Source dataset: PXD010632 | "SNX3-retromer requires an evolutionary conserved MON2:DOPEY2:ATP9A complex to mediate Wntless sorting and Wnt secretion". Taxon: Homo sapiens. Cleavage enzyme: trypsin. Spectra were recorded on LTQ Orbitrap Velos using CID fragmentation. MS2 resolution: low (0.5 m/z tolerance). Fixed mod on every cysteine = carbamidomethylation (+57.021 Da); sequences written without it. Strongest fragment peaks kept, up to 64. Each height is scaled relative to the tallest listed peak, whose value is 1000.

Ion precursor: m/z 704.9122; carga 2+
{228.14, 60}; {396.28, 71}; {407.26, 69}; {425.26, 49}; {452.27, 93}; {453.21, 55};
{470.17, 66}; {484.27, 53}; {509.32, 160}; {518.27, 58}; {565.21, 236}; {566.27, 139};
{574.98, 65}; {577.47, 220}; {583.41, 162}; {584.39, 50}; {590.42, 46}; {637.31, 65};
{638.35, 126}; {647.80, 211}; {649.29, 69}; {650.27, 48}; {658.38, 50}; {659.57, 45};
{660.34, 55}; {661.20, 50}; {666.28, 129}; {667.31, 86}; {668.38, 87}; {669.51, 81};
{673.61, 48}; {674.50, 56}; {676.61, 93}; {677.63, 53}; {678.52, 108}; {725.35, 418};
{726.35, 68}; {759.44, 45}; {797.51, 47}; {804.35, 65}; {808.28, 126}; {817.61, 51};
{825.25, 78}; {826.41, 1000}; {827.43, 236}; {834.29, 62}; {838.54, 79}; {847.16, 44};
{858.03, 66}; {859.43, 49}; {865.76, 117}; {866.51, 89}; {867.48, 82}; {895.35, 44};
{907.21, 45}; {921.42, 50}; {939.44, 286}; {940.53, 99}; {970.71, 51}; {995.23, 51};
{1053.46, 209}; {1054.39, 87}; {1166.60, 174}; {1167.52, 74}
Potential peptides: {"EILNLTSELLQK(+8.01)": "firm, 99%"}
Mods: a heavy SILAC label on K12 | Elemental formula: C56[13C]6H109N13[15N]2O21 | Matched intensity: 54% | Bond coverage: 8 of 11 | Protein's organism: Homo sapiens | Order taken from the database: E1-I2, L10-K12
Peak labels: y3 (396.28); b4-H2O (452.27); b4 (470.17); y4 (509.32); b5-H2O (565.21); b5 (583.41); b5 iso1 (584.39); y5 (638.35); b6-H2O (666.28); y6 (725.35); y6 iso1 (726.35); y7 (826.41); y7 iso1 (827.43); y8-H2O (921.42); y8 (939.44); y8 iso1 (940.53); y9 (1053.46); y9 iso1 (1054.39); y10 (1166.60); y10 iso1 (1167.52)